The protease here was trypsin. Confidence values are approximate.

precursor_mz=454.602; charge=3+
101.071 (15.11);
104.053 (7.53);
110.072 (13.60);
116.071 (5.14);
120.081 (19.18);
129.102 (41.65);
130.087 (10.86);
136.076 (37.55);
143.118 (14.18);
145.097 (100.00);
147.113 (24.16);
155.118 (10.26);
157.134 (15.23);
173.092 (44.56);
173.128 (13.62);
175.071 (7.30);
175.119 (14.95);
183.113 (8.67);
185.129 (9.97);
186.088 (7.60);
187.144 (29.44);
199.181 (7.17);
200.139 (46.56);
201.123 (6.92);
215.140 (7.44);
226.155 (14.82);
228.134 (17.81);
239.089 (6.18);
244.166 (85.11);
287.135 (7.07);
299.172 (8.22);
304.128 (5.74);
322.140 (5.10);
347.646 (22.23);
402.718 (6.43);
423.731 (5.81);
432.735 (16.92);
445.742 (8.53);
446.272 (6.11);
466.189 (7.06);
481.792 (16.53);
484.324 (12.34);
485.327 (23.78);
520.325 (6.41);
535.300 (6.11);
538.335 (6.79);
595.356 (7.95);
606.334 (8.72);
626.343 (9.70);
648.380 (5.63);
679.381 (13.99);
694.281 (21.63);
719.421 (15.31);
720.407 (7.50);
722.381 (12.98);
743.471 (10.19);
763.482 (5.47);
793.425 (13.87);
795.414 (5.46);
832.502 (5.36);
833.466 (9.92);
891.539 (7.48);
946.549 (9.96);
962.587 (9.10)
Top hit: TANLAGAHGVIIPK (secure)
Modifications: none | Theoretical neutral mass: 1360.7827 Da | Matched intensity: 41% | Backbone bonds with an ion: 7 of 13 | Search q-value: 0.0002 | Precursor neutral mass: 1360.784 Da
What each peak is:
147.113,y1+ +K
244.166,y2+ +P
763.482,y7+
891.539,y9+ +GA
446.272,y9++
962.587,y10+ +A
481.792,y10++
538.335,y11++ +L
595.356,y12++ +N
173.092,b2+ +TA
287.135,b3+ +N
129.102,y1-H2O+
130.087,y1-NH3+
226.155,y2-H2O+
145.097,a2+
299.172,internal ANL
110.072,immonium H